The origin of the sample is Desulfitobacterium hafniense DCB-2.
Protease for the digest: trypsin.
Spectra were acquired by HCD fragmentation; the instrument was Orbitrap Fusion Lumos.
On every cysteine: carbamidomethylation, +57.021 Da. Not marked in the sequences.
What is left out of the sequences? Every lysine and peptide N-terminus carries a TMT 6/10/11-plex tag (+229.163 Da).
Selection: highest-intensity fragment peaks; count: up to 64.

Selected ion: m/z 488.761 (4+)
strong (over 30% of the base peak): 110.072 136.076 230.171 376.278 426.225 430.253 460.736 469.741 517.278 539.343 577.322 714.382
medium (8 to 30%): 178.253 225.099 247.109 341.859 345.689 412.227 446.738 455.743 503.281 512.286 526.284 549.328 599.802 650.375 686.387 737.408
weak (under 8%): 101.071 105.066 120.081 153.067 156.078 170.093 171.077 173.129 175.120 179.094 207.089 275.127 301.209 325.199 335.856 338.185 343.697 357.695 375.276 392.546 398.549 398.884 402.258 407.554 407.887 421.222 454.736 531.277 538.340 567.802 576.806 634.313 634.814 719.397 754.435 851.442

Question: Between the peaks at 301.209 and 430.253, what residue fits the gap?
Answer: Gap 129.044: glutamate (E), residue mass 129.043.

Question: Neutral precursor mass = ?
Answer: By the relation M = (m/z − 1.00728) × 4, M is 1951.015 Da.

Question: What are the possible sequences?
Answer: AEFHHSIM[Oxidation]SQYK (firm, 99%)

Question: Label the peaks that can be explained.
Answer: {"376.278": "y1", "539.343": "y2", "754.435": "y4", "301.209": "b1", "430.253": "b2", "577.322": "b3", "714.382": "b4", "357.695": "b4²⁺", "851.442": "b5", "426.225": "b5²⁺", "469.741": "b6²⁺", "526.284": "b7²⁺", "599.802": "b8²⁺", "650.375": "y3-NH3", "737.408": "y4-NH3", "460.736": "b6-H2O²⁺", "517.278": "b7-H2O²⁺", "634.313": "b9-H2O²⁺", "402.258": "a2", "549.328": "a3", "686.387": "a4", "207.089": "int. HS-H2O", "225.099": "int. HS", "275.127": "int. HH", "338.185": "int. HSI", "101.071": "Q immonium", "110.072": "H immonium", "120.081": "F immonium", "136.076": "Y immonium", "230.171": "intact tag", "634.814": "b9-H2O²⁺+i"}

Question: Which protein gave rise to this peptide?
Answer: Desmoglein-1 (DSG1, Q02413, Homo sapiens), residues 355 to 366.